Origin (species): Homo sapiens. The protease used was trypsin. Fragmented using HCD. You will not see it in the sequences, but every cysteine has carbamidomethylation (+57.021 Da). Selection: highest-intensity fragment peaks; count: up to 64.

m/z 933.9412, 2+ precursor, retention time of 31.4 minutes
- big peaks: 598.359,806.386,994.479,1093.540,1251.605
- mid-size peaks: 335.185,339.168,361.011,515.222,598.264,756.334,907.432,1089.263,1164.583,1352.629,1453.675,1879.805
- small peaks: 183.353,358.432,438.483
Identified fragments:
y8: 806.39
y9 +T: 907.43
y10 +S: 994.48
y11 +V: 1093.54
y12 +A: 1164.58
y13 +S: 1251.61
y14 +T: 1352.63
y15 +T: 1453.68
b4: 515.22
b5-H2O: 598.26
b7-H2O: 756.33
Match: (carb)-QNQTTSAVSTPASSETSK (90%)
Modifications: carbamylation on the N-terminus; Matched intensity: 69%; Protein match: E3 SUMO-protein ligase RanBP2 (RANBP2, P49792); Organism: Homo sapiens; Order not fixed by the main ion series: Q1-Q3, P11-K18